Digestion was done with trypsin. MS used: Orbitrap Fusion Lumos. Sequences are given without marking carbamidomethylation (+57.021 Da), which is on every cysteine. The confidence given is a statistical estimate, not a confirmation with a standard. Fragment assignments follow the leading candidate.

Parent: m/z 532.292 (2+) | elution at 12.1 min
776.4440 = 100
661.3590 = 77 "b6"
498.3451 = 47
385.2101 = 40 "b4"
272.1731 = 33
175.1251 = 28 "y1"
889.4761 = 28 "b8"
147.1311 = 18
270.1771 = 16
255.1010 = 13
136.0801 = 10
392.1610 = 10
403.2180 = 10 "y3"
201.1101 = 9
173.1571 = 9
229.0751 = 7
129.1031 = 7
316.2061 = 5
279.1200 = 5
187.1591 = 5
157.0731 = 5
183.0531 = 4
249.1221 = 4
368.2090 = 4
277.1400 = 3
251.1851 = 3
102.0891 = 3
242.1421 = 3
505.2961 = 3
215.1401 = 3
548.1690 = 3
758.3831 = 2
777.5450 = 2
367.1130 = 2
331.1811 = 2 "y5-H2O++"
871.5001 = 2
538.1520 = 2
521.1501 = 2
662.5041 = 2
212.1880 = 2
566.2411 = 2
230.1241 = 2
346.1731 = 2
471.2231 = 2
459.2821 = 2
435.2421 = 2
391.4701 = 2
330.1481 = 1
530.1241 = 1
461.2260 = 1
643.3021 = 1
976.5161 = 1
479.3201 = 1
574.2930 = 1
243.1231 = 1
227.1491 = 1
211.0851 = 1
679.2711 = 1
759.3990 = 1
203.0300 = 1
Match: EAALIYLDR
Confidence: very low, 35%
Other contenders: none in contention